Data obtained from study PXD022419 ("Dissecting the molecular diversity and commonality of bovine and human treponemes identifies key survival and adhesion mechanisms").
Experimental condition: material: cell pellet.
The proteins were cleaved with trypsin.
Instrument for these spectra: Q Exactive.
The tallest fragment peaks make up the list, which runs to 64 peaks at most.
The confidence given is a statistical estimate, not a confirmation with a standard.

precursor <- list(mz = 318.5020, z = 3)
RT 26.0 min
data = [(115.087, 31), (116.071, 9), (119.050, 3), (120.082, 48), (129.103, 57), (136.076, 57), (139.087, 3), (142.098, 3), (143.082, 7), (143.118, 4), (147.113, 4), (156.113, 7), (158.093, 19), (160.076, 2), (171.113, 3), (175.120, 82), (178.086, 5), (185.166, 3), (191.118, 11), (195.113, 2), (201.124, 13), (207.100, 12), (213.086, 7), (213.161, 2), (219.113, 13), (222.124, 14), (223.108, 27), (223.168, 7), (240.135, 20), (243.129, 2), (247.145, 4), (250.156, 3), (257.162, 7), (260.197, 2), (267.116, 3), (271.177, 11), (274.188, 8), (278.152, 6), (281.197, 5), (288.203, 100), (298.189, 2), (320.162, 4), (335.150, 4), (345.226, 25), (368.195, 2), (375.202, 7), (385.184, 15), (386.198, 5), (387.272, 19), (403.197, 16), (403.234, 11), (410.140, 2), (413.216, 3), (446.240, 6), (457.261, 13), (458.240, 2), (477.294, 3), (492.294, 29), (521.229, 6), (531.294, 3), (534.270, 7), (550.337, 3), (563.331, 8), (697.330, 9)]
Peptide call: QKYMDLR
Confidence: 99%
Modified residues: none
Formula: C41H68N12O12S
Theoretical neutral mass: 952.4800 Da
Precursor error: +4.3 ppm
Matched intensity: 42%
Backbone bonds with an ion: 6 of 6
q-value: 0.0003
Neutral mass: 952.484 Da
Residues whose order the peaks leave open: none
What each peak is: immonium Y 136.08, y1-17 158.09, y1 175.12, b2-17 240.14, b2 257.16, y2-17 271.18, y2 288.20, y3-17 386.20, b3-17 403.20, y3 403.23, int YMD 410.14, y6(2+) 413.22, y4 534.27, y5 697.33